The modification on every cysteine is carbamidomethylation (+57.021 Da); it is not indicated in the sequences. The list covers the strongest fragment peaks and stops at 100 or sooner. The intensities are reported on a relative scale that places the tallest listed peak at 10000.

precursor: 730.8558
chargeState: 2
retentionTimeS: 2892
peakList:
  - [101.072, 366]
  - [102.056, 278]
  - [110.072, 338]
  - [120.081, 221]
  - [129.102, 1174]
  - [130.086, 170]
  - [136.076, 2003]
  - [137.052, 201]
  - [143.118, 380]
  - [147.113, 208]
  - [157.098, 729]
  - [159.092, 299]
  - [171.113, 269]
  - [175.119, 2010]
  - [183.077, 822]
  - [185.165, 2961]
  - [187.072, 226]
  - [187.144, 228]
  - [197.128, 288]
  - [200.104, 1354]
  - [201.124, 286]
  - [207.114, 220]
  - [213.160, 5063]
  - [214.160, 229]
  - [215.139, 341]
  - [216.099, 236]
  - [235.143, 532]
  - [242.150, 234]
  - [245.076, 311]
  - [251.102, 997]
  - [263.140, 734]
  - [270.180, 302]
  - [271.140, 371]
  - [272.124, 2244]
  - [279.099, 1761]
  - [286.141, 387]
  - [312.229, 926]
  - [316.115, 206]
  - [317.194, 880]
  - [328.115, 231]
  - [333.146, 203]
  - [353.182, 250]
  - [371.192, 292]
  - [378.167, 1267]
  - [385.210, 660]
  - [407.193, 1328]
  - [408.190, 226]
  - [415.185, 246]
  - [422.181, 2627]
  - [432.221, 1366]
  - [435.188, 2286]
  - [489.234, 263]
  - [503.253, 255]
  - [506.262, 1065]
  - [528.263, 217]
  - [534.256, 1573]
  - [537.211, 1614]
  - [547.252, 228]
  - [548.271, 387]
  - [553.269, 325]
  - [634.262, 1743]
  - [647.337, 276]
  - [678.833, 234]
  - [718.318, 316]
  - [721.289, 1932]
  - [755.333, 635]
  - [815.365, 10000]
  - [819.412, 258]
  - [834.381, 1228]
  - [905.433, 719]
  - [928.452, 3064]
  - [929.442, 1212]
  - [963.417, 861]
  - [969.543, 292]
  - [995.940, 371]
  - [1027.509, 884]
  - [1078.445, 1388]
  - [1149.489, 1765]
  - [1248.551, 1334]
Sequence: LVVADEISPDSCR
ID confidence: 99%
Mods: only the fixed ones; Calculated monoisotopic mass: 1459.6977 Da; Matched intensity: 36%; Bonds covered: 10 of 12; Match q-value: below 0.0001; Protein's organism: Paracoccus denitrificans; Stretches of unproven order: L1-V2, S11-C12
Fragment ions: b2 = 213.160, a2 = 185.165, y3 = 422.181, y1 = 175.119, y6 = 721.289, y10 = 1149.489, y5 = 634.262, y4 = 537.211, y9 = 1078.445, y11 = 1248.551, y7 = 834.381, b3 = 312.229, y8 = 963.417, internal VVAD = 385.210, internal VAD = 286.141, internal VVA = 270.180, imm. E = 102.056, internal VADE = 415.185, internal ADE = 316.115
Probably co-isolated: GVDYVIPGNDDAAR [z=2] - b2 = 157.098, b3 = 272.124, y3 = 317.194, y4 = 432.221, b4 = 435.188, b5 = 534.256, y5 = 547.252, b6 = 647.337, y8 = 815.365, y9 = 928.452

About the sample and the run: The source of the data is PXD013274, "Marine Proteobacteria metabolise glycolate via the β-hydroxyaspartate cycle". The biological material was derived from Paracoccus denitrificans PD1222. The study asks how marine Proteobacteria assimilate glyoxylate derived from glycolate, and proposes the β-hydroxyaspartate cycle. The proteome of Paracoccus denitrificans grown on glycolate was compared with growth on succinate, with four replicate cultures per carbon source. The sample: strain: PD1222; material: cells; time: mid-exponential phase; extract: SDS lysate, tryptic peptides (SP3). Proteolytic enzyme: trypsin. Note that the instrument was Q Exactive.